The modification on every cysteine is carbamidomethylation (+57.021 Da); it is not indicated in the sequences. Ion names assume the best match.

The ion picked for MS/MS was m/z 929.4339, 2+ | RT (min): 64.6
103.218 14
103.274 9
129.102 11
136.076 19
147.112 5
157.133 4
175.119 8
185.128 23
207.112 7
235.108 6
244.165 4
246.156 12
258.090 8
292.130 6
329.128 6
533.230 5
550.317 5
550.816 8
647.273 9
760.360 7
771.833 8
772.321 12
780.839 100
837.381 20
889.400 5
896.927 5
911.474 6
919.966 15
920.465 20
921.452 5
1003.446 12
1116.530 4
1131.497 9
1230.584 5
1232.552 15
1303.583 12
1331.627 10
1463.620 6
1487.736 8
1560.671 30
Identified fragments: 175.12 = y1, 246.16 = y2, 533.23 = y5, 647.27 = y6, 760.36 = y7, 889.40 = y8, 1003.45 = y9, 1131.50 = y10, 1232.55 = y11, 1303.58 = y12, 1463.62 = y13, 1560.67 = y14, 780.84 = y14^2, 837.38 = y15^2, 185.13 = b2, 771.83 = y14-H2O^2, 772.32 = y14-NH3^2, 157.13 = a2, 258.09 = internal PC, 329.13 = internal PCA
Ranked matches:
- IALPCATQNELNGDDAR, probability 99%
Modifications: only the fixed ones
Calculated monoisotopic mass: 1856.8687 Da
Bond coverage: 13 of 16
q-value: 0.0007
Neutral mass: 1856.853 Da
Peptide ends: one end was not made by the enzyme
Order not fixed by the main ion series: I1-A2, G13-D15

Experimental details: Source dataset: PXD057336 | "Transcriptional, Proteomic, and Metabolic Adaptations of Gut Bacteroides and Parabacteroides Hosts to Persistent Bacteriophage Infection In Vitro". The proteins had been digested by trypsin. Data were collected with HCD fragmentation on Orbitrap Exploris 480.